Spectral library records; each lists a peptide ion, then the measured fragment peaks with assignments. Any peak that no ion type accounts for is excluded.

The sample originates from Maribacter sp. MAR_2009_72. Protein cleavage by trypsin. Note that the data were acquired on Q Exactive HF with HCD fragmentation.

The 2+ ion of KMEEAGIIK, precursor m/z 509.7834
84.081 100 K-NH3 immonium
86.097 43 L/I immonium
101.107 9 a1
104.053 3 M immonium
129.102 96 y1-H2O
130.086 24 y1-NH3
147.113 53 y1
242.150 4 internal-AGI
242.185 2 y2-H2O
243.115 3 b2-NH3
260.143 4 b2
260.196 16 y2
390.135 3 internal-MEE
430.306 4 y4
501.270 19 prec-NH3++
501.343 6 y5
629.258 7 b6-NH3
630.381 6 y6
646.286 8 b6
742.350 4 b7-NH3
890.463 28 y8
Estimated probability: 0.99

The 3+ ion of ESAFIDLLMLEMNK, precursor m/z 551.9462
120.081 100 F immonium
129.102 40 y1-H2O
130.087 11 y1-NH3
147.113 19 y1
191.118 7 internal-AF-CO
199.072 8 b2-H2O
201.124 14 internal-ID-CO
215.139 11 internal-LE-CO
217.137 32 internal-LM-CO
219.114 8 internal-AF
229.118 15 internal-ID
243.133 18 internal-LE
244.129 14 y2-NH3
245.132 18 internal-LM
246.090 6 internal-MN
261.156 42 y2
270.108 7 b3-H2O
288.119 9 b3
306.147 7 internal-SAF
342.203 12 internal-IDL
374.174 25 internal-MLE
375.172 7 y3-NH3
376.187 20 internal-FID
392.197 37 y3
407.191 6 a4
417.177 31 b4-H2O
435.184 8 b4
447.222 8 internal-AFID
503.229 16 y4-H2O
521.239 44 y4
530.260 17 b5-H2O
548.269 5 b5
634.323 67 y5
645.288 26 b6-H2O
663.297 23 b6
758.367 12 b7-H2O
765.363 67 y6
776.379 12 b7
878.445 17 y7
889.456 6 b8
Estimated probability: 0.99